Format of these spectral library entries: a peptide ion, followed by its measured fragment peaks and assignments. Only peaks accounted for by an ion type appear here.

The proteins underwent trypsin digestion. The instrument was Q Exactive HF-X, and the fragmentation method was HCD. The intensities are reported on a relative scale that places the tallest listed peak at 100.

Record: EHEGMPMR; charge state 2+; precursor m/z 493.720
BEGIN PEAKS
<p m="110.074" h="24"/> imm(H)
<p m="175.122" h="23"/> y1
<p m="249.102" h="79"/> b2-18
<p m="267.113" h="66"/> b2
<p m="378.146" h="16"/> b3-18
<p m="386.193" h="11"/> y3-17
<p m="396.160" h="11"/> b3
<p m="403.219" h="41"/> y3
<p m="429.198" h="28"/> y7^2+
<p m="435.168" h="28"/> b4-18
<p m="484.714" h="50"/> precursor-18^2+
<p m="591.284" h="64"/> y5
<p m="720.329" h="100"/> y6
END PEAKS
Chance of being right: 0.98

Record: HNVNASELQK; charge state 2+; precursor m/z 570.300
BEGIN PEAKS
<p m="110.073" h="100"/> imm(H)
<p m="129.104" h="20"/> y1-18
<p m="130.088" h="10"/> y1-17
<p m="147.115" h="16"/> y1
<p m="235.086" h="9"/> b2-17
<p m="252.113" h="40"/> b2
<p m="257.164" h="8"/> y2-18
<p m="258.148" h="15"/> y2-17
<p m="275.175" h="9"/> y2
<p m="333.170" h="6"/> b3-18
<p m="351.182" h="11"/> b3
<p m="388.260" h="8"/> y3
<p m="561.786" h="10"/> precursor-17^2+
<p m="675.371" h="7"/> y6
<p m="752.343" h="19"/> b7
<p m="865.425" h="12"/> b8
<p m="888.485" h="17"/> y8
<p m="993.493" h="5"/> b9
<p m="1002.533" h="24"/> y9
END PEAKS
Chance of being right: 0.99

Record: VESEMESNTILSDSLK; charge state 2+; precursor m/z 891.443
BEGIN PEAKS
<p m="129.105" h="37"/> y1-18
<p m="147.115" h="42"/> y1
<p m="201.127" h="78"/> a2
<p m="229.122" h="100"/> b2
<p m="316.155" h="28"/> b3
<p m="427.188" h="23"/> b4-18
<p m="445.198" h="25"/> b4
<p m="549.296" h="58"/> y5
<p m="662.384" h="63"/> y6
<p m="876.520" h="24"/> y8
<p m="990.568" h="30"/> y9
<p m="1077.593" h="88"/> y10
<p m="1206.640" h="65"/> y11
<p m="1337.679" h="45"/> y12
<p m="1553.768" h="30"/> y14
END PEAKS
Chance of being right: 0.99